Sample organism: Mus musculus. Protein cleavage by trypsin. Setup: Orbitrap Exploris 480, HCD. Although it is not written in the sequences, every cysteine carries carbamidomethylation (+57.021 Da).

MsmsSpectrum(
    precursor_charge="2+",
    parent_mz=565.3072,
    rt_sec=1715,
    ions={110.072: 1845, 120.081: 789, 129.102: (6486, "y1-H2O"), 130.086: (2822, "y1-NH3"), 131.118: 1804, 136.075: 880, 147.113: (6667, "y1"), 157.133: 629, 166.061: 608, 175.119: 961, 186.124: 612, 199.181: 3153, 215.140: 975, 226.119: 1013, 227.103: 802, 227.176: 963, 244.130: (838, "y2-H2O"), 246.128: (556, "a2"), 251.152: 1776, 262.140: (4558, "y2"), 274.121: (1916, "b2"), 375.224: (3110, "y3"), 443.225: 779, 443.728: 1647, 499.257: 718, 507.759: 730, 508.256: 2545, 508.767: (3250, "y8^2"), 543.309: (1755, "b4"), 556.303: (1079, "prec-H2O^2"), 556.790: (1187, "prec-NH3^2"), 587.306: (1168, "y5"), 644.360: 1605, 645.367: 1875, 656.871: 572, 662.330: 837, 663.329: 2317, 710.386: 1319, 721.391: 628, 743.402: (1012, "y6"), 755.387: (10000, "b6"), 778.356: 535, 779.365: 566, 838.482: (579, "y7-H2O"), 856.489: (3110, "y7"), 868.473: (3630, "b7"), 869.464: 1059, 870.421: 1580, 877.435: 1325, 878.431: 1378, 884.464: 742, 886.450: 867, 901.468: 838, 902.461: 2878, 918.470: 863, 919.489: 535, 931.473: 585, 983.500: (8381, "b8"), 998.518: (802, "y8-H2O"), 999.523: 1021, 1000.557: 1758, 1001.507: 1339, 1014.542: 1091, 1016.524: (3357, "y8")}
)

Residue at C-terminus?
Lysine, written K.

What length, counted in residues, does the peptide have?
Residues: 9.

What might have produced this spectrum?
{"LCLRPDIDK": "very high"}

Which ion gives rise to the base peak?
Peak m/z 755.387 -> b6: the first 6 residues (LCLRPD), charge 1+.

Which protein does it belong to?
1-phosphatidylinositol 4,5-bisphosphate phosphodiesterase beta-3 (Plcb3, P51432), residues 220 to 228.

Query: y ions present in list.
y1, y2, y3, y5, y6, y7 and y8.

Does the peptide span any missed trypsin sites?
No missed cleavages.